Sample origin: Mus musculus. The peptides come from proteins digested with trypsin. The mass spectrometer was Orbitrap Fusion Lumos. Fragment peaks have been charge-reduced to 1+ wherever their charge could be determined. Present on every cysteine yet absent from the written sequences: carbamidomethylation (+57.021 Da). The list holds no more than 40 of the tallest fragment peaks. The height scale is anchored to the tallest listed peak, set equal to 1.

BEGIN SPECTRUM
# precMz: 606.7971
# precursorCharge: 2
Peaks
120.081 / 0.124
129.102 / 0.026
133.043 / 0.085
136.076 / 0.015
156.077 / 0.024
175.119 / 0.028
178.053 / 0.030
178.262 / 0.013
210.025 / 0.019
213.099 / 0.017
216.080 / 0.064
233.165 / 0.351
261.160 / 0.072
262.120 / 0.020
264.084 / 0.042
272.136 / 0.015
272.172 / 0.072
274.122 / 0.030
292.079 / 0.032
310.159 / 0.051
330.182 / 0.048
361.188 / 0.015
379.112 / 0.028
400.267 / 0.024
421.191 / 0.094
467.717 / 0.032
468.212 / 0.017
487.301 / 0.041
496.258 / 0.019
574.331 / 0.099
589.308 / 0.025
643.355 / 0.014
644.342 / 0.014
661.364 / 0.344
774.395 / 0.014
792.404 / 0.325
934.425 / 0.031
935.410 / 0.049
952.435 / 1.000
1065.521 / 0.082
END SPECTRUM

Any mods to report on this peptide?
Nope.

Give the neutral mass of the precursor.
M = (m/z − 1.00728) × 2 = 1211.580 Da.

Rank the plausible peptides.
{"FICMSSSKPR": "99%"}

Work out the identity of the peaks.
imm F (120.081), imm C(cam) (133.043), y_1+ (175.119), a_2+ (233.165), b_2+ (261.160), int. CM-CO (264.084), y_2+ (272.172), int. IC (274.122), int. CM (292.079), int. CMS (379.112), y_3+ (400.267), b_3+ (421.191), y_8-H2O++ (467.717), y_8-NH3++ (468.212), y_4+ (487.301), y_5+ (574.331), y_6-H2O+ (643.355), y_6-NH3+ (644.342), y_6+ (661.364), y_7-H2O+ (774.395), y_7+ (792.404), y_8-H2O+ (934.425), y_8-NH3+ (935.410), y_8+ (952.435), y_9+ (1065.521)